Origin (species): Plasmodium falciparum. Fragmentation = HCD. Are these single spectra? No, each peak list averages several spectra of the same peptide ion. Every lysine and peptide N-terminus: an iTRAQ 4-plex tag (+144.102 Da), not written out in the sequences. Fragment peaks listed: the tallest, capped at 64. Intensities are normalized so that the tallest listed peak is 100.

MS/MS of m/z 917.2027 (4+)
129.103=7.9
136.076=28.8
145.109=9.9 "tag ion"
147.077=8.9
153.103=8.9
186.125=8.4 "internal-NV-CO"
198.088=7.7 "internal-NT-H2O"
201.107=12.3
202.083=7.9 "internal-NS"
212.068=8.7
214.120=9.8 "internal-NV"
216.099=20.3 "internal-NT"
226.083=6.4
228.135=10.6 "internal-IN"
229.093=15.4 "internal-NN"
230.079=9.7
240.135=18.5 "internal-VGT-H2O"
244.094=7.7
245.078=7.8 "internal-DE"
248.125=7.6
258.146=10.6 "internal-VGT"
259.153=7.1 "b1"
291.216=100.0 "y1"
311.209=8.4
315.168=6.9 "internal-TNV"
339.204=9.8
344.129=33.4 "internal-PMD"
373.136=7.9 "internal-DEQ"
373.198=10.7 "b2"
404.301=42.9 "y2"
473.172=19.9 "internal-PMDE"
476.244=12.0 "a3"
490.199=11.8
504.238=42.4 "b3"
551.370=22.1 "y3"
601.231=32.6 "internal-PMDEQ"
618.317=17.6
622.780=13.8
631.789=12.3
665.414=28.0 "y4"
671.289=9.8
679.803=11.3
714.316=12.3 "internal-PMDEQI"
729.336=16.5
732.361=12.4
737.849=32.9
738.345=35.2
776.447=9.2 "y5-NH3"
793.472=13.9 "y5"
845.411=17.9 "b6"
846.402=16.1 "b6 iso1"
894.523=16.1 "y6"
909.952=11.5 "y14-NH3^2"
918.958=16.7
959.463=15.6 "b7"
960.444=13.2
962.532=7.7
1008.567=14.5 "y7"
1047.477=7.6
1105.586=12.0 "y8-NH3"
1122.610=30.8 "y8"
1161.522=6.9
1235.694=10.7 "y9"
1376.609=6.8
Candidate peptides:
  NNMINNNSNTNVVGTVPMDEQINNTQNFIK | fairly confident, 90%
PTMs: only the fixed ones
Chemical formula: C147[13C]6H249N45[15N]2O53S2
Theoretical neutral mass: 3664.7817 Da
Backbone bonds with an ion: 14 of 29
Residues the ladder does not order: I4-N6, S8-Q21